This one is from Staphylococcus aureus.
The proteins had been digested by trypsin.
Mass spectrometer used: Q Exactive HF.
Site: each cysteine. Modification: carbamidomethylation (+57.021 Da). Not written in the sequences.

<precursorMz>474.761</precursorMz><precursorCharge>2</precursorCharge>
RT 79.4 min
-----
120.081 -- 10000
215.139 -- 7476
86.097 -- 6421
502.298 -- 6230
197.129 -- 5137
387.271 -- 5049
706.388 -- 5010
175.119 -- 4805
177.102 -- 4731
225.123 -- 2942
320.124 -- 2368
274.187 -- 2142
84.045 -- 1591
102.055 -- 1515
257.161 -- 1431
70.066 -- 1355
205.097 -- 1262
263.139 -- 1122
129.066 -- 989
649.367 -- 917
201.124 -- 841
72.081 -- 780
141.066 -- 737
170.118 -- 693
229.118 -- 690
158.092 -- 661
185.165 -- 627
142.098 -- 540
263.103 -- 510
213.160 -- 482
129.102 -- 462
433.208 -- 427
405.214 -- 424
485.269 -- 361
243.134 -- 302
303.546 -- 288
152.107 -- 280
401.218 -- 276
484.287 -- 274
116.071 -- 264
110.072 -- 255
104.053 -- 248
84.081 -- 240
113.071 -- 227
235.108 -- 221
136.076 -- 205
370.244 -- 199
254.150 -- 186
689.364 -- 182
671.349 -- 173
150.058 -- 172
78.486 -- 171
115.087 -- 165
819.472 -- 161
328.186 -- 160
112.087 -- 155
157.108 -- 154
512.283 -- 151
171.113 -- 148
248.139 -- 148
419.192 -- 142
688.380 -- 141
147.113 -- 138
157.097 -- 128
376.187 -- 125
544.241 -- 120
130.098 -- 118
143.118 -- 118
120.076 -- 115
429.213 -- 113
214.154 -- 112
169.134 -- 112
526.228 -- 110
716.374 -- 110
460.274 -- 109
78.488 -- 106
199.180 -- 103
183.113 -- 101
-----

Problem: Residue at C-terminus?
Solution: R = arginine.

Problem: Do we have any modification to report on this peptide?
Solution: No, none to report.

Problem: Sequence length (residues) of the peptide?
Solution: Number of residues: 8.

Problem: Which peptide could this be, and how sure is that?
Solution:
#1 ELGFDIVR: 99%

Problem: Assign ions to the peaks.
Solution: 175.119 (y1) | 274.187 (y2) | 387.271 (y3) | 502.298 (y4) | 649.367 (y5) | 706.388 (y6) | 819.472 (y7) | 243.134 (b2) | 157.108 (y1-H2O) | 158.092 (y1-NH3) | 257.161 (y2-NH3) | 370.244 (y3-NH3) | 484.287 (y4-H2O) | 485.269 (y4-NH3) | 688.380 (y6-H2O) | 689.364 (y6-NH3) | 225.123 (b2-H2O) | 429.213 (b4-H2O) | 544.241 (b5-H2O) | 102.055 (a1) | 215.139 (a2) | 143.118 (internal LG-CO) | 171.113 (internal LG) | 177.102 (internal GF-CO) | 185.165 (internal IV-CO) | 201.124 (internal DI-CO) | 205.097 (internal GF) | 213.160 (internal IV) | 229.118 (internal DI) | 235.108 (internal FD-CO) | 263.103 (internal FD) | 320.124 (internal GFD) | 328.186 (internal DIV) | 376.187 (internal FDI) | 433.208 (internal LGFD) | 72.081 (immonium V) | 84.045 (immonium E-H2O) | 86.097 (immonium L/I) | 112.087 (immonium R-NH3) | 120.081 (immonium F)

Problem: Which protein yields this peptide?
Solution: tRNA uridine 5-carboxymethylaminomethyl modification enzyme MnmG (mnmG, P64229), residues 187 to 194.

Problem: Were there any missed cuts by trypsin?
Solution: None present.

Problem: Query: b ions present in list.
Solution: b2.

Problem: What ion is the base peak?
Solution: At m/z 120.081 the ion is immonium F, which denotes the immonium ion of phenylalanine.